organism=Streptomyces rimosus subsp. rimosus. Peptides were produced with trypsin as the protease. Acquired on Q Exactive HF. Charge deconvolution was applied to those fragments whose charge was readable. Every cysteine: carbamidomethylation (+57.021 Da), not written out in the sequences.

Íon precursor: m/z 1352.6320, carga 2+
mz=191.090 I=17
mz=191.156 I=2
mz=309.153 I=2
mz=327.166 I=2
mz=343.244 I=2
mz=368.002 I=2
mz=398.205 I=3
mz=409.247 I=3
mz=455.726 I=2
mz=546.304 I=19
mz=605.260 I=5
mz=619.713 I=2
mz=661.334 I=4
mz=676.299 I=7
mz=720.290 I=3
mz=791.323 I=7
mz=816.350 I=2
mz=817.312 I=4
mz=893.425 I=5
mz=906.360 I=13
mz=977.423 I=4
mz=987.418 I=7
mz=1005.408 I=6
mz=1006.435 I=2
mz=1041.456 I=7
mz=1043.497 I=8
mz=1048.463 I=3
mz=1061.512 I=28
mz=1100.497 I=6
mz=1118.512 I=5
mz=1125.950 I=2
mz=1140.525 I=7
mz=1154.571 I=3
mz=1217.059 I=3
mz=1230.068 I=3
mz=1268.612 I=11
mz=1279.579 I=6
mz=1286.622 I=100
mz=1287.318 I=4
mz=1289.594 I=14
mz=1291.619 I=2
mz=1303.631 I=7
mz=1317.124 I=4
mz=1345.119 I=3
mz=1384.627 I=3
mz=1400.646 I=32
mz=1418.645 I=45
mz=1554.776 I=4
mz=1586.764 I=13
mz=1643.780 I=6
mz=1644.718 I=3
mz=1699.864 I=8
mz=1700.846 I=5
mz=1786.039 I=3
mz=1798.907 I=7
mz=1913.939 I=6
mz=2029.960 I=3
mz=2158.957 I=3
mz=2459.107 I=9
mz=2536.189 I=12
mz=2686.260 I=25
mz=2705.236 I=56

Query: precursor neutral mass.
Applying (m/z − 1.00728) × 2 yields 2703.249 Da.

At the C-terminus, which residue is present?
Lysine [K].

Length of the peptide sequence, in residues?
It has 25 residues.

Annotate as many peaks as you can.
y3 at 409.247, y4 at 546.304, y5 at 661.334, y7 at 893.425, y9 at 1061.512, y11 at 1286.622, y14 at 1586.764, y15 at 1699.864, y16 at 1798.907, y17 at 1913.939, y23 at 2536.189, y23²⁺ at 1268.612, y24²⁺ at 1317.124, b4 at 327.166, b5 at 398.205, b7 at 676.299, b8 at 791.323, b9 at 906.360, b10 at 1005.408, b11 at 1118.512, b13 at 1303.631, b14 at 1418.645, b16 at 1643.780, b21 at 2158.957, b23 at 2459.107, b23²⁺ at 1230.068, b24²⁺ at 1279.579, y9-H2O at 1043.497, y12-NH3 at 1384.627, b4-H2O at 309.153, b10-H2O at 987.418, b11-H2O at 1100.497, b14-H2O at 1400.646, a10 at 977.423, internal PGTAYD at 605.260

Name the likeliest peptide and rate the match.
APGTAYDDDVLGKDPQPATMDHYVK
Probability: 0.99

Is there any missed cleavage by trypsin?
Total missed: 1 (after K13).

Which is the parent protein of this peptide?
Neutral metalloproteinase (prtS, A0ABY3Z6J2), residues 231 to 255.

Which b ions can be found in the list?
b4, b5, b7, b8, b9, b10, b11, b13, b14, b16, b21, b23 and b24.